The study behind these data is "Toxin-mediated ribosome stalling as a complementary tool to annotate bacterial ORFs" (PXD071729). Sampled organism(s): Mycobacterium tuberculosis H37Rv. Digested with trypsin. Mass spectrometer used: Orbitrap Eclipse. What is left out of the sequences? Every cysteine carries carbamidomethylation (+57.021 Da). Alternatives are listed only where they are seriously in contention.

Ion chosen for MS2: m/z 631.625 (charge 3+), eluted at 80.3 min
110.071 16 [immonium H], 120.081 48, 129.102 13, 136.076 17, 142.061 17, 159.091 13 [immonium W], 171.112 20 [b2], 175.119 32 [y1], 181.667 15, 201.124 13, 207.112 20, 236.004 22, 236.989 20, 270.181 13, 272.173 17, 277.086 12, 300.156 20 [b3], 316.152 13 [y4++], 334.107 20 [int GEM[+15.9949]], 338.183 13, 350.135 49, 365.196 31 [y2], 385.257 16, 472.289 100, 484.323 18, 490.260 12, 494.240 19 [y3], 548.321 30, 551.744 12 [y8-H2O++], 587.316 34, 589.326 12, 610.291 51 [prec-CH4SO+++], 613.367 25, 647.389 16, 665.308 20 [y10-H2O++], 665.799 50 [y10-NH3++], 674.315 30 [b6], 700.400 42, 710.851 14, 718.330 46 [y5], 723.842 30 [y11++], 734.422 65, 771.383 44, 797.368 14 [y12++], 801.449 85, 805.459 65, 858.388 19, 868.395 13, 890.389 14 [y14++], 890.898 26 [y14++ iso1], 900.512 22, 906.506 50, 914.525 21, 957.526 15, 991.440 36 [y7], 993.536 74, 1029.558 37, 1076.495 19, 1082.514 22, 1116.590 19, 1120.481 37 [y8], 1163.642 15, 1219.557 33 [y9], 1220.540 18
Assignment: LGEM[+15.9949]VQVESWSHEW[+3.9949]R
Probability correct: 90%
Calculated monoisotopic mass: 1891.8523 Da
Bond coverage: 12 of 14
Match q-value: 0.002
Protein: Possible dioxygenase (Rv3161c, O53311)